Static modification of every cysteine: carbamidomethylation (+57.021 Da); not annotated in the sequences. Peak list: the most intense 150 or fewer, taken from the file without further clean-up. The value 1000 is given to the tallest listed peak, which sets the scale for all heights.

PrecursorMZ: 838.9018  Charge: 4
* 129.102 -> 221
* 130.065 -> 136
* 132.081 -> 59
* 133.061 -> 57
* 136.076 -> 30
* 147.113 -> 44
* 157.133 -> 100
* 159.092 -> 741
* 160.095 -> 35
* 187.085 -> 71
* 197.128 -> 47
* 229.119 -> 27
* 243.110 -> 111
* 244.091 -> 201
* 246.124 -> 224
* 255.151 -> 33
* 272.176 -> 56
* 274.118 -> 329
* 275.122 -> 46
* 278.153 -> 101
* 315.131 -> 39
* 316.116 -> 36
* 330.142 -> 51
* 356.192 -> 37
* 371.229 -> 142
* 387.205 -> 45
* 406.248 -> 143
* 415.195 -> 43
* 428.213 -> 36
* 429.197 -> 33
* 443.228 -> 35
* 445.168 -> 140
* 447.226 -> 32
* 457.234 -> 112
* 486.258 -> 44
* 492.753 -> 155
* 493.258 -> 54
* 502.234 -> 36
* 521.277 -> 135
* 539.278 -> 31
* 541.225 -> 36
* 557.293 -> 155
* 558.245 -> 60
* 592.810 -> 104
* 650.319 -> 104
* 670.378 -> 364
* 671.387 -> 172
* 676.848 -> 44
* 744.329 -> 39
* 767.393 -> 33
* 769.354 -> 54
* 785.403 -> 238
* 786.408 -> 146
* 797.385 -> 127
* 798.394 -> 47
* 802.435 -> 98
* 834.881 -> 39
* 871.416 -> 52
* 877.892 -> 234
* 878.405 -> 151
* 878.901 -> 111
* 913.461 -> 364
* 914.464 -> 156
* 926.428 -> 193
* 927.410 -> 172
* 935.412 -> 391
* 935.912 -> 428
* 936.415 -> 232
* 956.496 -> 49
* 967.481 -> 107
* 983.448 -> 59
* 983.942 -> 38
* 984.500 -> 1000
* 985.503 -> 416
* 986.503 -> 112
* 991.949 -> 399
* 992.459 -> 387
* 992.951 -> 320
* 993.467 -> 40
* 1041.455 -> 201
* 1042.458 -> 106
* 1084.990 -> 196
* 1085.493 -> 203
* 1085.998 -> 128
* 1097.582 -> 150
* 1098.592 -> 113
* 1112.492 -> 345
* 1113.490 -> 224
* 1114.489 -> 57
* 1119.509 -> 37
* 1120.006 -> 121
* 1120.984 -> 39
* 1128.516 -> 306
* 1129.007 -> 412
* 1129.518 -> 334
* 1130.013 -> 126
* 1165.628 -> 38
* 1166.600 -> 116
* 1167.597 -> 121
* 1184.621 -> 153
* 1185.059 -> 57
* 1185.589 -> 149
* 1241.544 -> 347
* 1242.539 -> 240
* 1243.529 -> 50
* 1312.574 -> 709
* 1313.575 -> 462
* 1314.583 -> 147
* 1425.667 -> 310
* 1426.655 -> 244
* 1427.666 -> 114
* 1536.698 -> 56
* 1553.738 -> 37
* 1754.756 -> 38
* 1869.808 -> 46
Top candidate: KIEDAIDQAISWLDSNQLAEADEFEDKMK
Reliability: very high, 99%
Other contenders: none found
Modified residues: none
Chemical formula: C145H226N36O53S
Calculated mass: 3351.5817 Da
Protein match: Uncharacterized protein (LOC101254866, A0A3Q7IZ03)
Position in protein: 575-603
Taxon: Solanum lycopersicum
Neutral mass: 3351.578 Da
Fragment annotation: y1 147.113 | y2 278.153 | y3 406.248 | y4 521.277 | y5 650.319 | y6 797.385 | y7 926.428 | y8 1041.455 | y9 1112.492 | y10 1241.544 | y11 1312.574 | y12 1425.667 | y15++ 877.892 | y16 1869.808 | y16++ 935.412 | y17++ 991.949 | y18++ 1084.990 | y19++ 1128.516 | y20++ 1185.059 | b3 371.229 | b4 486.258 | b5 557.293 | b6 670.378 | b7 785.403 | b8 913.461 | b8++ 457.234 | b9 984.500 | b9++ 492.753 | b10 1097.582 | b11 1184.621 | b11++ 592.810 | y1-H2O 129.102 | y13-NH3 1536.698 | y17-NH3++ 983.448 | y19-H2O++ 1119.509 | y19-NH3++ 1120.006 | b5-H2O 539.278 | b7-H2O 767.393 | b9-NH3 967.481 | b11-H2O 1166.600 | b11-NH3 1167.597 | b12-H2O++ 676.848 | int(ID) 229.119 | int(NQ) 243.110 | int(DQ) 244.091 | int(SW-CO) 246.124 | int(SW) 274.118 | int(DQA) 315.131 | int(EDA) 316.116 | int(SNQ) 330.142 | int(NQL) 356.192 | int(ISW) 387.205 | int(WLD) 415.195 | int(AIDQ) 428.213 | int(IEDA) 429.197 | int(SNQL) 443.228 | int(DSNQ) 445.168 | Imm-W 159.092 | Imm-W iso1 160.095 | int(SW) iso1 275.122 | b9++ iso1 493.258 | b6 iso1 671.387 | b7 iso1 786.408 | y6 iso1 798.394 | b8 iso1 914.464 | y16++ iso1 935.912 | y16++ iso2 936.415 | y17-NH3++ iso1 983.942 | b9 iso1 985.503 | b9 iso2 986.503 | y17++ iso1 992.459 | y8 iso1 1042.458 | y18++ iso1 1085.493 | y18++ iso2 1085.998 | b10 iso1 1098.592 | y9 iso1 1113.490 | y9 iso2 1114.489 | y10 iso1 1242.539 | y11 iso1 1313.575 | y11 iso2 1314.583

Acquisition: Source species: Solanum lycopersicum. Proteins were cut into peptides with trypsin. The peptides were measured on Q Exactive.